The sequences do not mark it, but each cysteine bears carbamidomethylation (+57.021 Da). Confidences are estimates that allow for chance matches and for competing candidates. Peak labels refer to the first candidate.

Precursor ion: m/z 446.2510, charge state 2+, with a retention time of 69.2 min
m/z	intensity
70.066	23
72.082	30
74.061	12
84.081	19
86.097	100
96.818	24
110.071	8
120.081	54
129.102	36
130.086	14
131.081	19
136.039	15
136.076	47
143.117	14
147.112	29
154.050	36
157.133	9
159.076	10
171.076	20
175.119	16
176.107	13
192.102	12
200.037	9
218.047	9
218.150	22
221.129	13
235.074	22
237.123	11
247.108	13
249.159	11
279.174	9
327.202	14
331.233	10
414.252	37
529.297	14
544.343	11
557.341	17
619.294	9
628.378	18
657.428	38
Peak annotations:
147.11 → y1 +K
218.15 → y2 +A
331.23 → y3 +I
544.34 → y5 +NV
657.43 → y6 +L
235.07 → b2 +SM(ox)
129.10 → y1-H2O
130.09 → y1-NH3
171.08 → b2-CH4SO
414.25 → precursor-CH4SO 2+
327.20 → internal-LNV
72.08 → Imm-V
84.08 → Imm-K-NH3
86.10 → Imm-L/I
Proposed peptides:
1) SM(ox)LNVIAK | 0.99
Calculated monoisotopic mass: 890.4895 Da
Observed mass: 890.487 Da

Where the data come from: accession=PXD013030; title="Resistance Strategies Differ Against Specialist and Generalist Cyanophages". Recorded for this sample: organism: Synechococcus; treatment: cyanophage infection. The digesting enzyme was trypsin. Peptides were fragmented with HCD and the spectra were recorded on Q Exactive.